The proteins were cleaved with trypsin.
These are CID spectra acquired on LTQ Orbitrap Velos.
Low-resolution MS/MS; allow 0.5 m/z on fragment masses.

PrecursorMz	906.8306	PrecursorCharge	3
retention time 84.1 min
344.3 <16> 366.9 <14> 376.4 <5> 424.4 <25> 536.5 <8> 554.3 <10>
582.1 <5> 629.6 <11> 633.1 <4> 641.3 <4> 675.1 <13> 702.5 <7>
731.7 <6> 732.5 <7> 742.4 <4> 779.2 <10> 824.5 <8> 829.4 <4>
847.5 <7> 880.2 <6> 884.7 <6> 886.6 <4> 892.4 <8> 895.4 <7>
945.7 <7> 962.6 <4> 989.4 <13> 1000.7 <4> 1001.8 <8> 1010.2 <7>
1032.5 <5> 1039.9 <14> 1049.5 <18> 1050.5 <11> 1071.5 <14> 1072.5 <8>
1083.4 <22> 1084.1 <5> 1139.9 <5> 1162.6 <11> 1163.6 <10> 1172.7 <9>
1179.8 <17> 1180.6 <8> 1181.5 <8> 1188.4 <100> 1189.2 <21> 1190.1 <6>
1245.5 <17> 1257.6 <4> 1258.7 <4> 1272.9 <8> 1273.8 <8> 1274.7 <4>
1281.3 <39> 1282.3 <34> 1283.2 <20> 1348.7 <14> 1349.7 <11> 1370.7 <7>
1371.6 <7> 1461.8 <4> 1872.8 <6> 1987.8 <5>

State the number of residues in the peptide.
19 residues long.

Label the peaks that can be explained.
376.4 -> y1 | 732.5 -> y4 | 366.9 -> y4++ | 847.5 -> y5 | 424.4 -> y5++ | 962.6 -> y6 | 1049.5 -> y7 | 1162.6 -> y8 | 1348.7 -> y9 | 675.1 -> y9++ | 1461.8 -> y10 | 731.7 -> y10++ | 824.5 -> y11++ | 945.7 -> y13++ | 989.4 -> y14++ | 1039.9 -> y15++ | 1083.4 -> y16++ | 1188.4 -> y18++ | 344.3 -> b1 | 554.3 -> b3 | 641.3 -> b4 | 742.4 -> b5 | 829.4 -> b6 | 1071.5 -> b8 | 1257.6 -> b9 | 629.6 -> b9++ | 1370.7 -> b10 | 779.2 -> b11++ | 1032.5 -> y7-NH3 | 1050.5 -> y7 M+1 | 1072.5 -> b8 M+1 | 1349.7 -> y9 M+1 | 1371.6 -> b10 M+1

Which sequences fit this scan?
1. [+229.1629]-NPLSTSNQWLWISDDTVRK[+229.1629] (0.99)

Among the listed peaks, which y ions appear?
y1, y4, y5, y6, y7, y8, y9, y10, y11, y13, y14, y15, y16 and y18.